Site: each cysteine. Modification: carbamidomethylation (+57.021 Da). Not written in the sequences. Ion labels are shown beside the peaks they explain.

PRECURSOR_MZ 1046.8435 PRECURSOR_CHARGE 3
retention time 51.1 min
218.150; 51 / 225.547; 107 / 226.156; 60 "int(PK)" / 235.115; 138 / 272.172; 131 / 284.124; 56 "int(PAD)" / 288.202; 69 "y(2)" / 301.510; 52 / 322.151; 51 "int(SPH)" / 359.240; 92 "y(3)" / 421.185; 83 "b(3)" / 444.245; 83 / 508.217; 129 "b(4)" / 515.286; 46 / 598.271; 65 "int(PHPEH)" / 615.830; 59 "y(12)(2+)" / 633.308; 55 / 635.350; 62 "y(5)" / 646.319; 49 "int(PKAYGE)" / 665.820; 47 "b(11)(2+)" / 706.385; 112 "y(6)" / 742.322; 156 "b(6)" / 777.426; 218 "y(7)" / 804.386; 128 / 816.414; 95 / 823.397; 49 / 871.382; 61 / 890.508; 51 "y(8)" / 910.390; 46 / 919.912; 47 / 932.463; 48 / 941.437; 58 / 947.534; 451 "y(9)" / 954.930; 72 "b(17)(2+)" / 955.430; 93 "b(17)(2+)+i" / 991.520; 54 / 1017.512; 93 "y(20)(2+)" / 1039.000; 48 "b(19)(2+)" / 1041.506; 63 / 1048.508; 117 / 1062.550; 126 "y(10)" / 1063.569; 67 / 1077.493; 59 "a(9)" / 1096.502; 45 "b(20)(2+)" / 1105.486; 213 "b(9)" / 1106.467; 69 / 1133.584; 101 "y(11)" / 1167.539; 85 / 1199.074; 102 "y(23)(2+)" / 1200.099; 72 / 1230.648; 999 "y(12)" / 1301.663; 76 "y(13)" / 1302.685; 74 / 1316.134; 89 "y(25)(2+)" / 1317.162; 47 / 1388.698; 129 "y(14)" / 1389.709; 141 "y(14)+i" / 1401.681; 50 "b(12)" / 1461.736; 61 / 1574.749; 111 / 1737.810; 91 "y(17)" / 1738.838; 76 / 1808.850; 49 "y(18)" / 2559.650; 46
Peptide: AYWSPHPEHPKAYGESAPADGLAAFEALR 99%
Modified residues: none
Elemental formula: C144H204N38O42
Calculated monoisotopic mass: 3137.4995 Da
Cleavages seen: 18 of 28
Taxon: Streptomyces peucetius
Observed mass: 3137.509 Da

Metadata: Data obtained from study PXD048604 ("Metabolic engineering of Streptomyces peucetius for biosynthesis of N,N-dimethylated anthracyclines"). organism=Streptomyces peucetius subsp. caesius. enzyme=trypsin. Instrument = Q Exactive HF; fragmentation = HCD.